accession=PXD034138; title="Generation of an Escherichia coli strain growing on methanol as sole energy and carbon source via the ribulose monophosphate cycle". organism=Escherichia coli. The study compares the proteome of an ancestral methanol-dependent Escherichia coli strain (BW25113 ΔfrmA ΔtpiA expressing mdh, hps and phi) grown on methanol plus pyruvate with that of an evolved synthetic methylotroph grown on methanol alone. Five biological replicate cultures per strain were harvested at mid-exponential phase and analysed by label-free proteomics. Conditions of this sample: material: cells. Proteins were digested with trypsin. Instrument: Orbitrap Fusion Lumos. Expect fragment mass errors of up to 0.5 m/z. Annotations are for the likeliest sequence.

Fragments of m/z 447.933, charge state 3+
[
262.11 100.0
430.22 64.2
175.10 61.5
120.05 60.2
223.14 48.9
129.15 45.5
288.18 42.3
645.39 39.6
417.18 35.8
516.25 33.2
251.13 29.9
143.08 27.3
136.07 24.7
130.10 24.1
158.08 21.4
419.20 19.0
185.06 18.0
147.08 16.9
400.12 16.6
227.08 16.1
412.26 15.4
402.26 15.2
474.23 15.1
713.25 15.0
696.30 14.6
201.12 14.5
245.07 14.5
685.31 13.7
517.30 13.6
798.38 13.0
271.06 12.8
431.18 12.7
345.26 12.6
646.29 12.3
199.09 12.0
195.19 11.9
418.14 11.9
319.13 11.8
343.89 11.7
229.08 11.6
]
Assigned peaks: {"y1+ +R": 175.10, "y2+ +L": 288.18, "y3+ +E": 417.18, "y4+ +V": 516.25, "y6++ +GL": 343.89, "b2++ +KR": 143.08, "b6+": 713.25, "y1-NH3+": 158.08, "y3-NH3+": 400.12, "y3+ M+1": 418.14, "y4+ M+1": 517.30}
Proposed sequence: KRLEEGLVELR, 99%
Mods: none
Molecular formula: C58H104N18O18
Backbone bonds with an ion: 7 of 10
From protein: C4-dicarboxylate transporter DcuA (dcuA, P0ABN7)
Order taken from the database: K1-R2, L3-E5